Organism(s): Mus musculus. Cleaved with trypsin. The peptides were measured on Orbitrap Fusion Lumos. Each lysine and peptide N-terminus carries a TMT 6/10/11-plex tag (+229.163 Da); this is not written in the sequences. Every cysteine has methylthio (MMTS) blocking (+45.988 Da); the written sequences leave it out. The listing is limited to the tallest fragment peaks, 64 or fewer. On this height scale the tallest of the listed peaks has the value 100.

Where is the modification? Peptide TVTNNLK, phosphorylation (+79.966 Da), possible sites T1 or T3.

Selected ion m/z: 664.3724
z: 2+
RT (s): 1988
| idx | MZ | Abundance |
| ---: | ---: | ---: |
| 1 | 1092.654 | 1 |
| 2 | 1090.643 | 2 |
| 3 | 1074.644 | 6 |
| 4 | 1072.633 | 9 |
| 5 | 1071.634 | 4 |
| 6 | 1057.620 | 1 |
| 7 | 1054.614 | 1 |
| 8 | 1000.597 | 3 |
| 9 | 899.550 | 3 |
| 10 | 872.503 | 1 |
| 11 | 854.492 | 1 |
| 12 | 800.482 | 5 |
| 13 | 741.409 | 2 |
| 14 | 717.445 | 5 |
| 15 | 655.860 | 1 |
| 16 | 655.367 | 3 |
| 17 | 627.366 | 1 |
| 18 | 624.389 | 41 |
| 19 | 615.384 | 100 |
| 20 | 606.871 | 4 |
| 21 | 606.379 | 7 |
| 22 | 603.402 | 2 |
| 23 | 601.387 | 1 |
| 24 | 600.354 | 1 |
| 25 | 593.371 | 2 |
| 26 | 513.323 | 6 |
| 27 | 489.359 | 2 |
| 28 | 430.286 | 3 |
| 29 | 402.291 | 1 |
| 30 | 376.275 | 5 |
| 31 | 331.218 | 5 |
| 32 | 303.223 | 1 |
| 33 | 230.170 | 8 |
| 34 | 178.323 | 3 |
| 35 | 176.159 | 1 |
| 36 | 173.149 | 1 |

Placement on T3 fits b1 at 331.218 and b2 at 430.286; placement on T1 does not. T3 carries the modification: TVT(ph)NNLK.

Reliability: near certain, 99%
Fragment ions: 376.28 y1, 489.36 y2, 603.40 y3, 717.45 y4, 331.22 b1, 430.29 b2, 800.48 y5-H3PO4, 899.55 y6-H3PO4, 513.32 b3-H3PO4, 627.37 b4-H3PO4, 741.41 b5-H3PO4, 854.49 b6-H3PO4, 303.22 a1, 402.29 a2, 615.38 parent-H3PO4 2+, 655.37 parent-H2O 2+, 655.86 parent-NH3 2+, 230.17 tag ion